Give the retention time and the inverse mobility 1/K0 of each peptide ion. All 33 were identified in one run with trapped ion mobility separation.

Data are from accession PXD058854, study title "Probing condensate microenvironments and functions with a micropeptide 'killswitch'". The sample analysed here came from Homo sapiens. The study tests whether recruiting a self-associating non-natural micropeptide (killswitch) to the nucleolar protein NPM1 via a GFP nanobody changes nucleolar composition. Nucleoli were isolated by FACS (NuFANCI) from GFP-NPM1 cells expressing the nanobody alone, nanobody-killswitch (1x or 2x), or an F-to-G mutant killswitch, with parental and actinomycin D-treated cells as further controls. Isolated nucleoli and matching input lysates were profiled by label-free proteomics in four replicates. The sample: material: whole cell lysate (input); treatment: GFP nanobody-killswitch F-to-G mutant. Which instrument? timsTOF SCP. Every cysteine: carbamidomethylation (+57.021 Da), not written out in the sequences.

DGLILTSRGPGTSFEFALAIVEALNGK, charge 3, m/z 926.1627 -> 1/K0 1.189, RT 64.0 min
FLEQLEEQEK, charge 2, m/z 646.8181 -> 1/K0 0.947, RT 30.3 min
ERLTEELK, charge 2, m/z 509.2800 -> 1/K0 0.862, RT 17.0 min
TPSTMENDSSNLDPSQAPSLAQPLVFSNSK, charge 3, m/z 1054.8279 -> 1/K0 1.062, RT 44.2 min
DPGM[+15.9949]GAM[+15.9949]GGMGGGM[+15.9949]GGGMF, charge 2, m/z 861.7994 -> 1/K0 1.051, RT 33.7 min
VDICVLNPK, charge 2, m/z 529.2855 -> 1/K0 0.924, RT 27.0 min
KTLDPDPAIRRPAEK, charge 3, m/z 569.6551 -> 1/K0 0.857, RT 15.8 min
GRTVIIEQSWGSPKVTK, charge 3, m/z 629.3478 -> 1/K0 0.945, RT 27.8 min
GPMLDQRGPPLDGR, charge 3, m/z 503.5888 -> 1/K0 0.762, RT 25.1 min
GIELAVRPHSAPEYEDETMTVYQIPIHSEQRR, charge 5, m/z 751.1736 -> 1/K0 1.008, RT 38.5 min
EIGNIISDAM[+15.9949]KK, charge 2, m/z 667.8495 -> 1/K0 0.995, RT 26.4 min
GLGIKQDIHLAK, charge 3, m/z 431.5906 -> 1/K0 0.737, RT 25.0 min
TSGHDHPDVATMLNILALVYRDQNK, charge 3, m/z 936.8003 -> 1/K0 1.128, RT 57.4 min
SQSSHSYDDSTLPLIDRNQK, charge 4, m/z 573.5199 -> 1/K0 0.870, RT 27.3 min
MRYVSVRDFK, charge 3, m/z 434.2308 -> 1/K0 0.771, RT 23.0 min
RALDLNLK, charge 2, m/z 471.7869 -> 1/K0 0.842, RT 24.9 min
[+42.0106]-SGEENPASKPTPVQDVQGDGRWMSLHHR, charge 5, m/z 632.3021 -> 1/K0 0.897, RT 29.6 min
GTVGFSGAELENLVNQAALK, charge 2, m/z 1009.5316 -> 1/K0 1.202, RT 54.0 min
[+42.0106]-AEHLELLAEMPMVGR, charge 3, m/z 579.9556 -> 1/K0 0.861, RT 55.1 min
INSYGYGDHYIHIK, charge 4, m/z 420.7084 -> 1/K0 0.735, RT 26.7 min
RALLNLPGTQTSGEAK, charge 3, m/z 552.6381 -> 1/K0 0.855, RT 30.3 min
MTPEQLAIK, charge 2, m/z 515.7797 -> 1/K0 0.861, RT 28.6 min
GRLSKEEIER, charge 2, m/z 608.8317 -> 1/K0 0.928, RT 11.9 min
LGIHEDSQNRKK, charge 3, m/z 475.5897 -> 1/K0 0.754, RT 10.9 min
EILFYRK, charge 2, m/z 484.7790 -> 1/K0 0.845, RT 25.5 min
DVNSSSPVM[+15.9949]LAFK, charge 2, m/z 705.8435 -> 1/K0 0.970, RT 37.4 min
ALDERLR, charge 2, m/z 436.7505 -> 1/K0 0.807, RT 14.7 min
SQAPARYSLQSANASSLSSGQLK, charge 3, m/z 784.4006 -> 1/K0 1.048, RT 28.7 min
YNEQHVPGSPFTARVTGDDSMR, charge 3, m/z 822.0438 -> 1/K0 0.972, RT 29.1 min
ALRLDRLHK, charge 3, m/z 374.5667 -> 1/K0 0.675, RT 16.2 min
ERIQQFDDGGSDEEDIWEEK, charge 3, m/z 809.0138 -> 1/K0 0.929, RT 33.7 min
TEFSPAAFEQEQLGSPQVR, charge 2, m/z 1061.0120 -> 1/K0 1.195, RT 41.0 min
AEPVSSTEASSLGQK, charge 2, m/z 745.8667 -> 1/K0 1.007, RT 18.7 min